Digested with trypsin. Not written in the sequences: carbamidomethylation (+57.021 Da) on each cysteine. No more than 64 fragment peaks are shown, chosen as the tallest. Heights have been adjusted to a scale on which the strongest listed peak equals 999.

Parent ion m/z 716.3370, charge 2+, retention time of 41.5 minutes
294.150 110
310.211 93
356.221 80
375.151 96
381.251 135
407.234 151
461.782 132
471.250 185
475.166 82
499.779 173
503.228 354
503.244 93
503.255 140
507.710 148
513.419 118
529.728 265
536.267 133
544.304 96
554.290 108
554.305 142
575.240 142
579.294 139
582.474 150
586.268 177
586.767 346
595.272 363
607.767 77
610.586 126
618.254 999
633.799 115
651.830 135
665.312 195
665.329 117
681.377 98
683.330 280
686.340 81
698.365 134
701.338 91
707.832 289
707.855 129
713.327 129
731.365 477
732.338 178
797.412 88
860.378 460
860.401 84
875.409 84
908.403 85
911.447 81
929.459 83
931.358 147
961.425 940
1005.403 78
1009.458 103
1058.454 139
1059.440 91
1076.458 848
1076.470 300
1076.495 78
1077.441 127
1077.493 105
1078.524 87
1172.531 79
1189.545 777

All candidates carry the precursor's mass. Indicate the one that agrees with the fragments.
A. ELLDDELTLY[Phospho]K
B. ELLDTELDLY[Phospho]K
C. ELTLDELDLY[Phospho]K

Option B, ELLDTELDLY[Phospho]K. For the b and y ions, the match counts are 9 for A, 11 for B and 7 for C.

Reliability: high
Assigned peaks:
- 356.221: b3
- 471.250: b4
- 503.228: y3
- 529.728: y8-H2O++
- 554.290: b5-H2O
- 586.268: y9-H2O++
- 586.767: y9-NH3++
- 595.272: y9++
- 618.254: y4
- 683.330: b6-H2O
- 701.338: b6
- 707.832: precursor-NH3++
- 713.327: y5-H2O
- 860.378: y6
- 911.447: b8-H2O
- 929.459: b8
- 961.425: y7
- 1058.454: y8-H2O
- 1059.440: y8-NH3
- 1076.458: y8
- 1172.531: y9-NH3
- 1189.545: y9